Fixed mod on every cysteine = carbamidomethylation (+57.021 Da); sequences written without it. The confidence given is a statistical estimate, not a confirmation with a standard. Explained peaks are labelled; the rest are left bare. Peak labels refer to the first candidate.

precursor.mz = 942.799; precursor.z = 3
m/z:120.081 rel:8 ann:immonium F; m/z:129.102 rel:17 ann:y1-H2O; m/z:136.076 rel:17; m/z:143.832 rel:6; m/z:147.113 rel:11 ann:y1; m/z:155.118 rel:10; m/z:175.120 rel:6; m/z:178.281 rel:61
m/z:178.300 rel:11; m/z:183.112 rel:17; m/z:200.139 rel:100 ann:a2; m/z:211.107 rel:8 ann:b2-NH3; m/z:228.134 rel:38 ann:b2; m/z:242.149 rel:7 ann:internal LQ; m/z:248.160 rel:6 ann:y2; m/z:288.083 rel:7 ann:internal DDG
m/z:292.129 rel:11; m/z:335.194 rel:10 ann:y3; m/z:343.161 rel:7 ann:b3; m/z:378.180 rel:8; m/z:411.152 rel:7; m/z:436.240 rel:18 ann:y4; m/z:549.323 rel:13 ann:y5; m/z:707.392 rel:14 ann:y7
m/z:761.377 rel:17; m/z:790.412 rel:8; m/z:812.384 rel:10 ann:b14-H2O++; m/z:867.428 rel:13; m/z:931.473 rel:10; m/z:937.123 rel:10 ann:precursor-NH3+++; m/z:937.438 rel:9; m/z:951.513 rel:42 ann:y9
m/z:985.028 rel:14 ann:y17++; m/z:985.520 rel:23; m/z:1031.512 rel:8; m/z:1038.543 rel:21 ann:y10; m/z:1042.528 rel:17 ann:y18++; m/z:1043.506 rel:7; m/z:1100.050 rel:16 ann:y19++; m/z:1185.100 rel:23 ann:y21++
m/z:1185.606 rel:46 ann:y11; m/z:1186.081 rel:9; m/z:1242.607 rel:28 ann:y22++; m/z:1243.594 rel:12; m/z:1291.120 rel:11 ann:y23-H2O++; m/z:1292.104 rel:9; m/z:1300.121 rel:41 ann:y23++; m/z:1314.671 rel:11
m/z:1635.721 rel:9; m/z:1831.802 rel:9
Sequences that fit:
- NLDDGIDDERLQKEFSPFGTITSTK	near certain
Mods: none; Chemical formula: C122H192N32O45; Calculated monoisotopic mass: 2825.3719 Da; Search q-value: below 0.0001

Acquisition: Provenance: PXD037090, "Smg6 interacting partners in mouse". Material from Mus musculus was analysed. Sample details: material: chromatoid body from testis; genotype: Smg6 germ-cell conditional knockout (Ngn3-Cre); extract: DDX4 immunoprecipitation (chromatoid body isolation). The proteins underwent trypsin digestion. Acquisition details: instrument LTQ Orbitrap Elite, fragmentation HCD.